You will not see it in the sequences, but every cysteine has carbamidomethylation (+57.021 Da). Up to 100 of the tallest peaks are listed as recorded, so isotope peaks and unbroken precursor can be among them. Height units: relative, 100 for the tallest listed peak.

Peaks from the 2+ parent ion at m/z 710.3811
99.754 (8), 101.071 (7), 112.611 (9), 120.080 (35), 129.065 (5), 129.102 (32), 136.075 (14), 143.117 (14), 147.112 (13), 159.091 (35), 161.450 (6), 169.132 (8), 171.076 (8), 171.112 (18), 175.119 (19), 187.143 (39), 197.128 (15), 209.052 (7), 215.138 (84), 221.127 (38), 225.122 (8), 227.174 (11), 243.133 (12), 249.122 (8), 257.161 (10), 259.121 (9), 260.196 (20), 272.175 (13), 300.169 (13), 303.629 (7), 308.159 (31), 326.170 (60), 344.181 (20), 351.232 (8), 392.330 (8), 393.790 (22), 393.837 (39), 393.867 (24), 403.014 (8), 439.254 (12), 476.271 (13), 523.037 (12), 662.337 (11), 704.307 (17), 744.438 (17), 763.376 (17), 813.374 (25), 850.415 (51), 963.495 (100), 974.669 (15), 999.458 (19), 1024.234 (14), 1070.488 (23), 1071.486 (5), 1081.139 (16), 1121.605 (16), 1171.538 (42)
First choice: EITILSTADTDLK (99%)
Modified residues: none
Precursor error: -2.0 ppm
Intensity explained: 39%
Cleavages seen: 9 of 12
From protein: ANK_REP_REGION domain-containing protein (A0A3Q0KTA7)
Location: 477-489
Observed mass: 1418.748 Da
Stretches of unproven order: E1-I2, A8-D9, T10-D11
Assignments: y1-H2O+ = 129.102; y1+ = 147.112; a2+ = 215.138; b2-H2O+ = 225.122; b2+ = 243.133; y2+ = 260.196; b3-H2O+ = 326.170; b3+ = 344.181; b4-H2O+ = 439.254; y4+ = 476.271; y6+ = 662.337; y7+ = 763.376; y8+ = 850.415; y9+ = 963.495

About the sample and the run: Biological source: Schistosoma mansoni. Dissected worm fragments were sonicated, denatured with RapiGest, reduced, alkylated and trypsin-digested; 700 ng of peptides per run were separated over a 90 min gradient on a Q Exactive HF in positive mode with Top16 DDA. Sample details: material: esophageal fragment of adult worm; time: adult, 45 days after mouse infection. Digestion: trypsin. MS/MS acquired on Q Exactive HF.